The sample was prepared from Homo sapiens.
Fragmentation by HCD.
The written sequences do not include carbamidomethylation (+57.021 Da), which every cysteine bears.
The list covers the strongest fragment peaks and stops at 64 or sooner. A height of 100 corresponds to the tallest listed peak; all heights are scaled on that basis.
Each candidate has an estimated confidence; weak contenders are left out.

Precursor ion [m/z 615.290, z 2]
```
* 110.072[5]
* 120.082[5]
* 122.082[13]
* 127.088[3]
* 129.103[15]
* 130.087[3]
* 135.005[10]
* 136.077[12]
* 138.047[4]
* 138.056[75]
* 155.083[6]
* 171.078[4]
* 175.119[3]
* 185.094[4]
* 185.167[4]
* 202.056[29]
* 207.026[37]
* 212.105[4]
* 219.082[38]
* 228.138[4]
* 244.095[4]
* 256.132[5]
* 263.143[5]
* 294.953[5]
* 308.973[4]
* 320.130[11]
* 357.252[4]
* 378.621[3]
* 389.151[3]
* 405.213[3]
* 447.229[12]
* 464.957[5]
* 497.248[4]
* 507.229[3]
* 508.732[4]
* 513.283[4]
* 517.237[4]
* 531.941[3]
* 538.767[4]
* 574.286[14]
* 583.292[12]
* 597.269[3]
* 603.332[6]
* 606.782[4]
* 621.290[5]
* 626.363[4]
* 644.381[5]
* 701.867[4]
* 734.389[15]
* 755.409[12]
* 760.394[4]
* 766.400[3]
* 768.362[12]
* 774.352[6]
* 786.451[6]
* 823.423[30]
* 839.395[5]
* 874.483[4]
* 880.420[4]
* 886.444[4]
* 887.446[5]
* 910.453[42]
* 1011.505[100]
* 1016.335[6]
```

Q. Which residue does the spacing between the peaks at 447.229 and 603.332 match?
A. Between the peaks lies a gap of 156.103, matching arginine (R), for which the residue mass is 156.101.

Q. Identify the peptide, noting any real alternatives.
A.
- AM(+15.99)TSGYRPSML, secure

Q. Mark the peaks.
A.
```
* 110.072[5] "?"
* 120.082[5] "?"
* 122.082[13] "?"
* 127.088[3] "?"
* 129.103[15] "?"
* 130.087[3] "?"
* 135.005[10] "?"
* 136.077[12] "Imm-Y"
* 138.047[4] "?"
* 138.056[75] "?"
* 155.083[6] "b2-CH4SO"
* 171.078[4] "?"
* 175.119[3] "?"
* 185.094[4] "?"
* 185.167[4] "?"
* 202.056[29] "?"
* 207.026[37] "?"
* 212.105[4] "?"
* 219.082[38] "b2"
* 228.138[4] "?"
* 244.095[4] "?"
* 256.132[5] "b3-CH4SO"
* 263.143[5] "y2"
* 294.953[5] "?"
* 308.973[4] "?"
* 320.130[11] "b3"
* 357.252[4] "?"
* 378.621[3] "?"
* 389.151[3] "b4-H2O"
* 405.213[3] "?"
* 447.229[12] "y4"
* 464.957[5] "?"
* 497.248[4] "y9-H2O^2+"
* 507.229[3] "?"
* 508.732[4] "?"
* 513.283[4] "?"
* 517.237[4] "?"
* 531.941[3] "?"
* 538.767[4] "?"
* 574.286[14] "?"
* 583.292[12] "precursor-CH4SO^2+"
* 597.269[3] "?"
* 603.332[6] "y5"
* 606.782[4] "precursor-NH3^2+"
* 621.290[5] "?"
* 626.363[4] "?"
* 644.381[5] "?"
* 701.867[4] "?"
* 734.389[15] "?"
* 755.409[12] "?"
* 760.394[4] "?"
* 766.400[3] "y6"
* 768.362[12] "?"
* 774.352[6] "?"
* 786.451[6] "?"
* 823.423[30] "y7"
* 839.395[5] "?"
* 874.483[4] "?"
* 880.420[4] "b8"
* 886.444[4] "?"
* 887.446[5] "?"
* 910.453[42] "y8"
* 1011.505[100] "y9"
* 1016.335[6] "?"
```

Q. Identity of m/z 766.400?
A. m/z 766.400, ion y6, the last 6 residues (YRPSML), charge 1+.

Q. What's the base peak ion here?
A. Peak at m/z 1011.505, assigned y9: the last 9 residues (TSGYRPSML), charge 1+.

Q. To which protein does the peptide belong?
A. Terminal nucleotidyltransferase 4A (TENT4A, Q5XG87), residues 468 to 478.

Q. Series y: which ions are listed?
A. y2, y4, y5, y6, y7, y8 and y9.